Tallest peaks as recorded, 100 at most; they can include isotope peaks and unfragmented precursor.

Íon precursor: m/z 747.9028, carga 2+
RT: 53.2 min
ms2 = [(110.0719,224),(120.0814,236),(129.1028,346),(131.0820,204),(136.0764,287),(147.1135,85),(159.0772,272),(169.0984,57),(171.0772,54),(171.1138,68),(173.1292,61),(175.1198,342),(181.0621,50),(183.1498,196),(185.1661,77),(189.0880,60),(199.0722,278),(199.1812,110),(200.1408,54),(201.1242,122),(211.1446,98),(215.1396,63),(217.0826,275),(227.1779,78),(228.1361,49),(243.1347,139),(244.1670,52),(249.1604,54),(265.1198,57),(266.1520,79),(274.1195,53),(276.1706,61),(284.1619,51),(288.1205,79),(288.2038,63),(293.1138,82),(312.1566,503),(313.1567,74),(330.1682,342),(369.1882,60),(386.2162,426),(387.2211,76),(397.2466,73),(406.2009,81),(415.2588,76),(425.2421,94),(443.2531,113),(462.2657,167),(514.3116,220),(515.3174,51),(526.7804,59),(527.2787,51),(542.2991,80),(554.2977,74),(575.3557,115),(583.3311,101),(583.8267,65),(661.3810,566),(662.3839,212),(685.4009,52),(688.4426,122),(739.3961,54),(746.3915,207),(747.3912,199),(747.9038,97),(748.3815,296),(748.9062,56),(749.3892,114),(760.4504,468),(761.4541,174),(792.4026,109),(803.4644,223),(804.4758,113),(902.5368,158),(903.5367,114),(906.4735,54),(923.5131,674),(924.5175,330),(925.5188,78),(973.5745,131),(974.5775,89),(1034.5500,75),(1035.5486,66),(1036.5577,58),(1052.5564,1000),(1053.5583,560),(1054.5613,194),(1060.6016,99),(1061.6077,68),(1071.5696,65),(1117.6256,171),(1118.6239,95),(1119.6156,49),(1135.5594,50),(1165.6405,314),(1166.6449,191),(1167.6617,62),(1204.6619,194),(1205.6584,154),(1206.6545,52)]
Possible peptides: {"ESLIEYVFKPNR": "confident"}
PTMs: none
Explained intensity: 62%
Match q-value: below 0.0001
Marked peaks: Imm-F = 120.0814 | Imm-Y = 136.0764 | int SL-CO = 173.1292 | y1 = 175.1198 | a2 = 189.0880 | b2-H2O = 199.0722 | int LI-CO = 199.1812 | int SL = 201.1242 | int IE-CO = 215.1396 | b2 = 217.0826 | int LI = 227.1779 | int IE = 243.1347 | int EY-CO = 265.1198 | int FK = 276.1706 | int EY = 293.1138 | b3-H2O = 312.1566 | b3-H2O 13C = 313.1567 | b3 = 330.1682 | y3-NH3 = 369.1882 | y3 = 386.2162 | y3 13C = 387.2211 | int IEY = 406.2009 | a4 = 415.2588 | b4-H2O = 425.2421 | b4 = 443.2531 | y7^2 = 462.2657 | y4 = 514.3116 | y4 13C = 515.3174 | y8^2 = 526.7804 | y8^2 13C = 527.2787 | y5 = 661.3810 | y5 13C = 662.3839 | precursor-NH3^2 = 739.3961 | precursor^2 = 747.9038 | y6 = 760.4504 | y6 13C = 761.4541 | y7 = 923.5131 | y7 13C = 924.5175 | y7 13C2 = 925.5188 | y8-H2O = 1034.5500 | y8-H2O 13C = 1035.5486 | y8-H2O 13C2 = 1036.5577 | y8 = 1052.5564 | y8 13C = 1053.5583 | y8 13C2 = 1054.5613 | y9 = 1165.6405 | y9 13C = 1166.6449
Further peaks fit a co-eluting peptide: SAESGSAVDIISSLR (2+), giving b2 = 159.0772 | b3 = 288.1205 | y2 = 288.2038 | y5 = 575.3557 | y6 = 688.4426 | y7 = 803.4644 | y8 = 902.5368 | y9 = 973.5745 | y10 = 1060.6016 | y11 = 1117.6256 | y12 = 1204.6619

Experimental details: For digestion, trypsin was used. Which fragmentation method? HCD.